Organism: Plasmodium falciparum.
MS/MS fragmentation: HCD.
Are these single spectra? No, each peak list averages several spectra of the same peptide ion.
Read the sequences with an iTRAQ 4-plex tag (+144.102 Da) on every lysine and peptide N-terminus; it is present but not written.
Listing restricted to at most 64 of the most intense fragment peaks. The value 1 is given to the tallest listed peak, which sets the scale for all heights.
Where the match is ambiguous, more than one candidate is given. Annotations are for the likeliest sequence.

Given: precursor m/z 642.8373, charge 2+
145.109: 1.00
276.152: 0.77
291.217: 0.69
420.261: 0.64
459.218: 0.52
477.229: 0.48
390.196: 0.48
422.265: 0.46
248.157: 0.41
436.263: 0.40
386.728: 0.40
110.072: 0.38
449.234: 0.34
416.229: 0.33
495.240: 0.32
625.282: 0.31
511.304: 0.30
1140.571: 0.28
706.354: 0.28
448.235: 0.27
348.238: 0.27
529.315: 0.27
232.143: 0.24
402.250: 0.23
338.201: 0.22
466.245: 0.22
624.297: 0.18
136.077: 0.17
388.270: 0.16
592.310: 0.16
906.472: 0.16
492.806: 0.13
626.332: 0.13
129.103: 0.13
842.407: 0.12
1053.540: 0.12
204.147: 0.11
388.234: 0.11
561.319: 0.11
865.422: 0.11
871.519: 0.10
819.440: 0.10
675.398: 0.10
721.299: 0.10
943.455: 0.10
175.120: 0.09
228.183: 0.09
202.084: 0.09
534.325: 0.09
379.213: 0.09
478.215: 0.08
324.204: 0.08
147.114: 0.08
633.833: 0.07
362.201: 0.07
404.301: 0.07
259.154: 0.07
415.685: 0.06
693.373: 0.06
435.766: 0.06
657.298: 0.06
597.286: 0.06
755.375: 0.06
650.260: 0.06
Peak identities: {"y1": 291.217, "y2": 420.261, "y4": 592.310, "y5": 706.354, "y6": 819.440, "y7": 906.472, "y8": 1053.540, "b1": 232.143, "b2": 379.213, "b3": 466.245, "b5": 693.373, "b7": 865.422, "y2-H2O": 402.250, "b3-H2O": 448.235, "b4-H2O": 561.319, "a1": 204.147, "parent-H2O^2": 633.833, "tag ion": 145.109}
Candidate: SFSINGDEK (confident)
Mods: only the fixed ones
Elemental formula: C50[13C]6H89N13[15N]2O19
Cleavages seen: 7 of 8